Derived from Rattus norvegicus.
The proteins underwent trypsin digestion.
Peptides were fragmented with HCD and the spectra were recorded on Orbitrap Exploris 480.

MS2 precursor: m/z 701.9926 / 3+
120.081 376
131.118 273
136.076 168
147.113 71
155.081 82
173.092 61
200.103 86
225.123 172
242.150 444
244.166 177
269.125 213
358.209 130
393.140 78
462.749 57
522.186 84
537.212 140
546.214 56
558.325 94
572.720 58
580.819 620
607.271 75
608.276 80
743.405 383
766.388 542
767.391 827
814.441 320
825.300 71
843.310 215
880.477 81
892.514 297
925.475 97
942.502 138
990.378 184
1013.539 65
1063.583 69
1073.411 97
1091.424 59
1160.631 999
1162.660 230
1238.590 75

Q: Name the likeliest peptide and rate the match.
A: EAGHLC[Methylthio]DAFTAQAGQSINPK
Certainty: almost certain

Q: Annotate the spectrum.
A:
m/z 120.081: immonium F
m/z 147.113: y1
m/z 173.092: a2
m/z 244.166: y2
m/z 358.209: y3
m/z 462.749: y9-18^2
m/z 537.212: b10-18^2
m/z 546.214: b10^2
m/z 558.325: y5
m/z 743.405: y7
m/z 814.441: y8
m/z 825.300: b8-18
m/z 843.310: b8
m/z 925.475: y9-17
m/z 942.502: y9
m/z 990.378: b9
m/z 1013.539: y10
m/z 1073.411: b10-18
m/z 1091.424: b10